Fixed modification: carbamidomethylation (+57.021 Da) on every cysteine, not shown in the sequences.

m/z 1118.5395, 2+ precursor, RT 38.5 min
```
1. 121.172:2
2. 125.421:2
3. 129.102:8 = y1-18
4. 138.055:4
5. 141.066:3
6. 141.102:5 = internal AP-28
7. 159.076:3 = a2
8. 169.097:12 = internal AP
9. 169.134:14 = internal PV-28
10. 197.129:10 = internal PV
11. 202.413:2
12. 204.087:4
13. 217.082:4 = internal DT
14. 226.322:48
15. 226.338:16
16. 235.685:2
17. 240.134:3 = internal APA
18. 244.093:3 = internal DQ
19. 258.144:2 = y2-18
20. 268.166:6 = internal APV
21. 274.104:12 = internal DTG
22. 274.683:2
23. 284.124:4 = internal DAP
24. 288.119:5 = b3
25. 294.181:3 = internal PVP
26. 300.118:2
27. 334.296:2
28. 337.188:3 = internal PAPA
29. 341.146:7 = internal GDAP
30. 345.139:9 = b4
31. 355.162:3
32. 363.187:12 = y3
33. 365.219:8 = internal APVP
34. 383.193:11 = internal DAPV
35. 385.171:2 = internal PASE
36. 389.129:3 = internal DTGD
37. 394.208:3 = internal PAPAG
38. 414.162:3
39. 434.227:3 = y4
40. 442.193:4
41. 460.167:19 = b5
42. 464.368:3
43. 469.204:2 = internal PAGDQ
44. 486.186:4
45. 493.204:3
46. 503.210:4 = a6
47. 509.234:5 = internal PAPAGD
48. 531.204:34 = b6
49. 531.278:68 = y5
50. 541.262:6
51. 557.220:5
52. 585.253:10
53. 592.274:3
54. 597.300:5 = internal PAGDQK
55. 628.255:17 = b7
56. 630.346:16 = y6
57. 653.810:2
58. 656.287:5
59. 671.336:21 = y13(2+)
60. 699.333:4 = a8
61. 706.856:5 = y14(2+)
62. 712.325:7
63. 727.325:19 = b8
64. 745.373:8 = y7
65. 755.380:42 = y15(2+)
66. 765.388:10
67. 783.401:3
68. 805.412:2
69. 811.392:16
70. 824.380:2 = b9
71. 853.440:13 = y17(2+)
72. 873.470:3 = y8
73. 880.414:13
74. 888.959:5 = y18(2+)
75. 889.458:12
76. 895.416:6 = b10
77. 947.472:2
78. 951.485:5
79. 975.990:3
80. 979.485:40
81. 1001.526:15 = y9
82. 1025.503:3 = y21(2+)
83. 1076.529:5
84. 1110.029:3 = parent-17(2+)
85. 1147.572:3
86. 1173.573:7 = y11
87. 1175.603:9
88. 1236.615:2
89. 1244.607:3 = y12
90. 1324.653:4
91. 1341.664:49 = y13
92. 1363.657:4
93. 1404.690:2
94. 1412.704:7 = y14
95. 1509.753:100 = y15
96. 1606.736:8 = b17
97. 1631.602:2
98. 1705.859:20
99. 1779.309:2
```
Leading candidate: ADTGDAPVPAPAGDQKDVPASEK (99%)
Modifications: none | Precursor error: -0.5 ppm | Precursor neutral mass: 2235.064 Da

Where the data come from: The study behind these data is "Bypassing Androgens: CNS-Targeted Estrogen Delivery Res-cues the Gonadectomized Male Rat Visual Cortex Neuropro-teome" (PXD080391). The sample analysed here came from Rattus norvegicus. Sample conditions: strain: Brown Norway; material: visual cortex; treatment: orchiectomy. Proteins were subjected to digestion with trypsin. Mass spectrometer used: Orbitrap Exploris 480.